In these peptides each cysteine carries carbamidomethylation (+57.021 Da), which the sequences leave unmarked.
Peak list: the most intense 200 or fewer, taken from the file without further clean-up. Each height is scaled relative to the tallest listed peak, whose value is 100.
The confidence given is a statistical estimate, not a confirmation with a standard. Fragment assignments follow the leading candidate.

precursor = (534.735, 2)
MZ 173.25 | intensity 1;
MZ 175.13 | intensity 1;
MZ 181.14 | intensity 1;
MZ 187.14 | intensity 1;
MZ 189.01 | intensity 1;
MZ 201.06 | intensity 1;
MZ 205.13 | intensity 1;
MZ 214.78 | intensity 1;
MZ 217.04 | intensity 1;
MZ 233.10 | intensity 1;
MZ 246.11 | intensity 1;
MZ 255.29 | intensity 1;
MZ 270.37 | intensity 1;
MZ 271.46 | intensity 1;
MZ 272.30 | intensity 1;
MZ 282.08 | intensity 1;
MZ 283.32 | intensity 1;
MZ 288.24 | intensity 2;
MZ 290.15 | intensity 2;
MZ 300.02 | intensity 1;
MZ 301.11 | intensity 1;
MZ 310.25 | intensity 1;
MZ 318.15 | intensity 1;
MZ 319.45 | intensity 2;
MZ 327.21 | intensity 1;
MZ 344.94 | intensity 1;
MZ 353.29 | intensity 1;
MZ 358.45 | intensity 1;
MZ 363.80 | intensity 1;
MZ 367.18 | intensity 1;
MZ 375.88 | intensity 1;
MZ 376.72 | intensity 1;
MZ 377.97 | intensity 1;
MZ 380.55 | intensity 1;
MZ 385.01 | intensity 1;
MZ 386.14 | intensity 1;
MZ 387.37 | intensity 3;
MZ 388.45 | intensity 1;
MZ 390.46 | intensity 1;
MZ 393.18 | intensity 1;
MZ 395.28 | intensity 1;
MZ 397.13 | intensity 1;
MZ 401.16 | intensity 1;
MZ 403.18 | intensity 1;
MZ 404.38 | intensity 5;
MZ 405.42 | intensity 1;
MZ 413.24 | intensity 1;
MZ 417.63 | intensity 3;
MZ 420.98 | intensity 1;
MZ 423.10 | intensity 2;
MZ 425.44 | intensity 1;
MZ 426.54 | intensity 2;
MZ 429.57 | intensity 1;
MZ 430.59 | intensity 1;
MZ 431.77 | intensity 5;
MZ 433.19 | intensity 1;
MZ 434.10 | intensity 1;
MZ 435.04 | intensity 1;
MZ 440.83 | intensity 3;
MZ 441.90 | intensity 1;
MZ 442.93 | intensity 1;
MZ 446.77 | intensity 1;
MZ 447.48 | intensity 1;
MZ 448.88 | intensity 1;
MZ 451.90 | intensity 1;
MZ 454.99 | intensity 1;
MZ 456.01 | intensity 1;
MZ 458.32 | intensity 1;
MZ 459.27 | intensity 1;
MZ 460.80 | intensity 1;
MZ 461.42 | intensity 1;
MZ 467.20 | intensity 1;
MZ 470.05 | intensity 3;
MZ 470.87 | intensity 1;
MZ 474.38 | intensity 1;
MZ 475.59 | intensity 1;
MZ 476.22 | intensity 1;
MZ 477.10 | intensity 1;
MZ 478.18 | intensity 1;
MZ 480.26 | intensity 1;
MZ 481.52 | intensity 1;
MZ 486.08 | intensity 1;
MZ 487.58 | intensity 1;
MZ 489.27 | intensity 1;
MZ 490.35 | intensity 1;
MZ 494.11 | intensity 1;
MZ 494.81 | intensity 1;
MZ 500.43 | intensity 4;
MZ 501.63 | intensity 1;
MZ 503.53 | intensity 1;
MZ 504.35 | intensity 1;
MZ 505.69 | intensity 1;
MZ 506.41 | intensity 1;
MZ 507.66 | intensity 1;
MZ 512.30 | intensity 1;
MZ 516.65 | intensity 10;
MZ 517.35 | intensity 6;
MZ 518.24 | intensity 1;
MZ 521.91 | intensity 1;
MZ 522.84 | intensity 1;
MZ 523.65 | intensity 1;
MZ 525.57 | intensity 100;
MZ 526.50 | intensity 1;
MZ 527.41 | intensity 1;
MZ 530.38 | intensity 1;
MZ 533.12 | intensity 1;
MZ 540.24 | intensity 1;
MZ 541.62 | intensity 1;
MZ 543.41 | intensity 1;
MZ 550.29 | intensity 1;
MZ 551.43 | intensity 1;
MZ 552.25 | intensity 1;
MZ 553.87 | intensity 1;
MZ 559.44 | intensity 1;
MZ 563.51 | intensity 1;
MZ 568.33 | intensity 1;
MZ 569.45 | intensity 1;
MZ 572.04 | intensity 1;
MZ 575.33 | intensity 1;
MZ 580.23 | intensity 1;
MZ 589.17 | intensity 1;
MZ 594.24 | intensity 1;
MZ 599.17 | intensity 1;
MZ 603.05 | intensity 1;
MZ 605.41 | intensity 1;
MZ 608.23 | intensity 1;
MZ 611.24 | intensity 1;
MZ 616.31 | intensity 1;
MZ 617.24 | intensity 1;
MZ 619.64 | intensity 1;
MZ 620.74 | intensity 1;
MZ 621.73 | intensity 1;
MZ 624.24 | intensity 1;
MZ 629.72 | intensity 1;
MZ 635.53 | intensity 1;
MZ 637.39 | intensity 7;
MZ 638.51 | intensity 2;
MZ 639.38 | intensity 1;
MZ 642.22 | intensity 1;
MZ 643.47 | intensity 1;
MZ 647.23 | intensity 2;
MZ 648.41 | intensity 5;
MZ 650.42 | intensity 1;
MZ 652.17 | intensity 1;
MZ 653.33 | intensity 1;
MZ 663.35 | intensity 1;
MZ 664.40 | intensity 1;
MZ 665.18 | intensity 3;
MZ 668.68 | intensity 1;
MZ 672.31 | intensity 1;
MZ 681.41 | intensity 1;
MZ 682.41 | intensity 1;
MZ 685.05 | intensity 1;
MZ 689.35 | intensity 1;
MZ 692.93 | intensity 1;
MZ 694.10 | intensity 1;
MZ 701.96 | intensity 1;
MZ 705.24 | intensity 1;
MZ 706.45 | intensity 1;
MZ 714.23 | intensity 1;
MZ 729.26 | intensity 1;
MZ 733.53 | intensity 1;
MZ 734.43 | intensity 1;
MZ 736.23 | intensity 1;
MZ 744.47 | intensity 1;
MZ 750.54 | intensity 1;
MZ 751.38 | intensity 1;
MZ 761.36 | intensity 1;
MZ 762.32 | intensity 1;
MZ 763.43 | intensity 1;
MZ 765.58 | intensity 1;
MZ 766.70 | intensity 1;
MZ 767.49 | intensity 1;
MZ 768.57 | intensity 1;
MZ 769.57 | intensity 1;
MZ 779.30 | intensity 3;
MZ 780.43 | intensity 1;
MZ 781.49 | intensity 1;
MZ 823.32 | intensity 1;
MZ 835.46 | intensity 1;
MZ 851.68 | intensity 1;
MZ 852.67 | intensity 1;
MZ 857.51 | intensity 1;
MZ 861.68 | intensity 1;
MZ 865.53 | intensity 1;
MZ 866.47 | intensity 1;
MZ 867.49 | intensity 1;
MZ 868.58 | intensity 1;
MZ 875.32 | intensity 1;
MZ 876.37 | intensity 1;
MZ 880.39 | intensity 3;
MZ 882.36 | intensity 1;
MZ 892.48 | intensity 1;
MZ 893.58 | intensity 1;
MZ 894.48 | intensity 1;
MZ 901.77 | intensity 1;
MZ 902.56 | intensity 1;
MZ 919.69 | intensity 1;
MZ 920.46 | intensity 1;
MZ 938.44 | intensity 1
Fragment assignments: y3 = 404.38 | y4 = 517.35 | y5 = 648.41 | y7 = 880.39 | y7(2+) = 440.83 | b6 = 665.18 | y4-NH3 = 500.43 | y7-H2O(2+) = 431.77 | a6 = 637.39 | precursor-H2O(2+) = 525.57 | y3 13C = 405.42 | y4-NH3 13C = 501.63 | y4 13C = 518.24
Best match: GMTMMLNDR (prob. 99%)
Formula: C41H73N13O14S3
Monoisotopic mass: 1067.4562 Da
Share of listed intensity explained: 59%
Backbone bonds with an ion: 4 of 8
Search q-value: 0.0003
Precursor neutral mass: 1067.455 Da
Order not fixed by the main ion series: G1-M2, T3-M4, N7-R9

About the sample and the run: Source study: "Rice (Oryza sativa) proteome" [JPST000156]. The sample under study is from Oryza sativa. The sample: material: undifferentiated cultured cells; extract: tryptic digest. Proteolysis was carried out with trypsin. Acquisition was done on LTQ Orbitrap. Expect fragment mass errors of up to 0.5 m/z.